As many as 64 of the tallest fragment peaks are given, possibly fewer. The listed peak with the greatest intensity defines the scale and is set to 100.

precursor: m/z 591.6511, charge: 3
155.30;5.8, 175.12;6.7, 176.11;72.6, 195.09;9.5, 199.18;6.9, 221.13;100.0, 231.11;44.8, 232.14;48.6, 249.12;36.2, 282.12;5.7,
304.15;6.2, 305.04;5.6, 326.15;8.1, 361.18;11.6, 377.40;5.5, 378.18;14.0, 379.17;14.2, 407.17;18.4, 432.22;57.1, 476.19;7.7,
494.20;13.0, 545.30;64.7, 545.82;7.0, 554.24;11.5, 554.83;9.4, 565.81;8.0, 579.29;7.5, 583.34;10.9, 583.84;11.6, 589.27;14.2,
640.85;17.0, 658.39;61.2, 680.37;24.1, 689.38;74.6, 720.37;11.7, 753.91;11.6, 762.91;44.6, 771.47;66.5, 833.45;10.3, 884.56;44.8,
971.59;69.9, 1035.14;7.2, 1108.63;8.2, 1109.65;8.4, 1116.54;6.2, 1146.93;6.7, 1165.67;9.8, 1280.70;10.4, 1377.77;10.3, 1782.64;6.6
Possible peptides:
  FTFPDGHSILLLAEGR (99%)
Matched intensity: 78%
Backbone bonds with an ion: 14 of 15
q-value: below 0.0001
Taxon: Entamoeba histolytica
Measured neutral mass: 1771.931 Da
Fragment annotation: 221.13 = a2; 689.38 = y13²⁺; 971.59 = y9; 771.47 = y7; 545.30 = y5; 658.39 = y6; 432.22 = y4; 232.14 = y2; 231.11 = b2-H2O; 884.56 = y8; 762.91 = y14²⁺; 249.12 = b2; 680.37 = y13-H2O²⁺; 407.17 = internal-PDGH; 640.85 = y12²⁺; 378.18 = b3-H2O; 494.20 = internal-PDGHS; 583.84 = y11²⁺ 13C; 753.91 = y14-H2O²⁺; 361.18 = y3; 583.34 = y11²⁺; 1280.70 = y12; 1165.67 = y11; 195.09 = internal-GH; 554.83 = y10²⁺; 545.82 = y10-H2O²⁺; 175.12 = y1; 282.12 = internal-GHS

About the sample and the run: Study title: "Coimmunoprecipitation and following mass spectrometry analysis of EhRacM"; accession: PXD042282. The analysed material came from Entamoeba histolytica HM-1:IMSS. Sample conditions: strain: HM-1:IMSS; material: trophozoites; genotype: HA-EhRacM overexpression; treatment: DSP crosslinking; medium: BIS medium; extract: anti-HA co-immunoprecipitation eluate. The peptides come from proteins digested with trypsin. These spectra were measured on Orbitrap Fusion Lumos.